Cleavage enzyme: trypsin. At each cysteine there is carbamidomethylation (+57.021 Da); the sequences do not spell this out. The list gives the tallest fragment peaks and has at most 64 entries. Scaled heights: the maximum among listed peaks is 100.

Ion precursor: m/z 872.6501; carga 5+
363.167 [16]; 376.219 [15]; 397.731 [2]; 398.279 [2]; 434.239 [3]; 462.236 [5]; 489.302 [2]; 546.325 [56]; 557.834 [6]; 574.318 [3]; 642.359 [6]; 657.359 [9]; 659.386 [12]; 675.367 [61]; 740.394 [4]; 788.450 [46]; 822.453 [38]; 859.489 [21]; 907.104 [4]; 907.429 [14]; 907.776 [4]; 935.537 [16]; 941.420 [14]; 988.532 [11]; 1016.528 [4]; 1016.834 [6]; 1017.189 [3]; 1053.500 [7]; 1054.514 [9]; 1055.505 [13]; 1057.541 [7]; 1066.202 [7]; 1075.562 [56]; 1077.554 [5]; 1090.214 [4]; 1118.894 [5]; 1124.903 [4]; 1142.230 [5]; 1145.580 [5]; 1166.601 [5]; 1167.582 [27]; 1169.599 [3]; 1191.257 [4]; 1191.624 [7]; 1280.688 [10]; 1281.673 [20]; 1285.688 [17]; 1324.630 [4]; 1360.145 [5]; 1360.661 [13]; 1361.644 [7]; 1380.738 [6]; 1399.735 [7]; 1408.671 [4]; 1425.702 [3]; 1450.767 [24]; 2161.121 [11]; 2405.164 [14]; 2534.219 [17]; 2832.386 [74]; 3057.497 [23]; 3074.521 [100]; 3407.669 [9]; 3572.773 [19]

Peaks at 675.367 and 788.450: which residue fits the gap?
They sit 113.083 apart, and that matches leucine or isoleucine (L/I) (residue mass 113.084).

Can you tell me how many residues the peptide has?
38 residues long.

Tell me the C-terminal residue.
Lysine, i.e. K.

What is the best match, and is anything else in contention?
KVGIFNYITQFVNIHQEEEDENALKNPLSEALEGLTQK 0.99

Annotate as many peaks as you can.
376.219 = y3, 398.279 = b4, 489.302 = y4, 546.325 = y5, 574.318 = b10-NH3++, 642.359 = b6-NH3, 657.359 = y6-H2O, 659.386 = b6, 675.367 = y6, 788.450 = y7, 822.453 = b7, 859.489 = y8, 907.104 = b23+++, 935.537 = b8, 988.532 = y9, 1016.528 = b17++, 1016.834 = y27+++, 1057.541 = y10-H2O, 1075.562 = y10, 1142.230 = y30+++, 1145.580 = b19++, 1167.582 = b30+++, 1191.257 = b31+++, 1285.688 = y12, 1324.630 = b22++, 1360.145 = b23++, 1399.735 = y13, 2161.121 = b18, 2405.164 = b20, 2534.219 = b21, 2832.386 = b24, 3057.497 = b26-NH3, 3074.521 = b26, 3407.669 = y30-NH3

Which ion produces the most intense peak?
Peak at m/z 3074.521, assigned b26: the first 26 residues (KVGIFNYITQFVNIHQEEEDENALKN), charge 1+.

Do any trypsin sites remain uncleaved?
2: after K1 and K25.

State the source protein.
L-glutamate gamma-semialdehyde dehydrogenase (F7218_02085, A0A7K1NZN3, Helicobacter pylori), residues 952 to 989 (not unique: other genes encoding it, 10).

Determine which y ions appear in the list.
y3, y4, y5, y6, y7, y8, y9, y10, y12, y13, y27 and y30.